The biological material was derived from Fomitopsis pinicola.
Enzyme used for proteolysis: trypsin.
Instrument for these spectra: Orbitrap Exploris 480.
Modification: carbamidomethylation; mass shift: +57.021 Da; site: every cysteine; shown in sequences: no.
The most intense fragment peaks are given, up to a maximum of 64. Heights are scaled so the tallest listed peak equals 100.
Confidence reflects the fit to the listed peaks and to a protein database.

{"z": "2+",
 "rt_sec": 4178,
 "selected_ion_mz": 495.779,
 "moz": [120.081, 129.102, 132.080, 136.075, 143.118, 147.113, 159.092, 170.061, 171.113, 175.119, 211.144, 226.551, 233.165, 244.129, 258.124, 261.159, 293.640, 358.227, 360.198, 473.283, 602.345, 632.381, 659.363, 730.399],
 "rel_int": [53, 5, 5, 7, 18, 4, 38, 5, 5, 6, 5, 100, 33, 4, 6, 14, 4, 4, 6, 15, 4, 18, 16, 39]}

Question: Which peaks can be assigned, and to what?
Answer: y1 (175.119), y3 (360.198), y4 (473.283), y5 (659.363), y6 (730.399), b2 (261.159), a2 (233.165), int AW (258.124), immonium F (120.081), immonium W (159.092)

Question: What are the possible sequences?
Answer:
  FLAWLANR (99%)

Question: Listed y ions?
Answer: y1, y3, y4, y5 and y6.

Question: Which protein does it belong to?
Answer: asparagine--tRNA ligase (DAEQUDRAFT_723101, A0A165SRT4, Daedalea quercina), residues 547 to 554 (shared; other genes: 1).